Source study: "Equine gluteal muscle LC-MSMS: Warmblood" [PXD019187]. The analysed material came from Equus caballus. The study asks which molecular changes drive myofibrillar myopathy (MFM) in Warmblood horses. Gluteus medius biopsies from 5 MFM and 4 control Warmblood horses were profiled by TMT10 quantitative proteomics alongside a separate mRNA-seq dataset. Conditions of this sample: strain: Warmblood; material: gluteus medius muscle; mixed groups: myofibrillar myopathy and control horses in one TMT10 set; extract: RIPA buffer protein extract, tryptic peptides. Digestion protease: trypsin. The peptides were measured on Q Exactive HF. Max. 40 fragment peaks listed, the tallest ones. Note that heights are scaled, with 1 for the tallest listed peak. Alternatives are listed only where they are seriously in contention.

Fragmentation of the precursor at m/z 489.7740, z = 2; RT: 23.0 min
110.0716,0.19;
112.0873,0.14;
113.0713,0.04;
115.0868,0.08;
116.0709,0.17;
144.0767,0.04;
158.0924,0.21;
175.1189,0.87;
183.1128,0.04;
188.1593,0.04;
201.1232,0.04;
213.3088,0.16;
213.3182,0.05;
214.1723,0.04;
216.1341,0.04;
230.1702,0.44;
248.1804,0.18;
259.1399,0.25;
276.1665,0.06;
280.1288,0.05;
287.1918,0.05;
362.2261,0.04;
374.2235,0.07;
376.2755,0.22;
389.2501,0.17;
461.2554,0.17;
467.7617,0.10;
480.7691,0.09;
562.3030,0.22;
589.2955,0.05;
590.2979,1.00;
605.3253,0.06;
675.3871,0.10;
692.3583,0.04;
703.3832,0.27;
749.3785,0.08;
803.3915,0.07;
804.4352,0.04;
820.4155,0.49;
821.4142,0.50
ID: (tmt)-GSSEITR, 0.99
Mods: a TMT 6/10/11-plex tag on the N-terminus
Calculated mass: 977.5345 Da
Precursor mass error: -1.0 ppm
Bond coverage: 6 of 6
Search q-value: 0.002
Precursor neutral mass: 977.533 Da
Order taken from the database: none
Peak assignments: 112.0873 -> imm. R-NH3; 158.0924 -> y1-NH3; 175.1189 -> y1; 230.1702 -> whole tag; 259.1399 -> y2-NH3; 276.1665 -> y2; 287.1918 -> b1; 374.2235 -> b2; 389.2501 -> y3; 461.2554 -> b3; 480.7691 -> precursor-H2O 2+; 562.3030 -> a4; 590.2979 -> b4; 605.3253 -> y5; 675.3871 -> a5; 692.3583 -> y6; 703.3832 -> b5; 804.4352 -> b6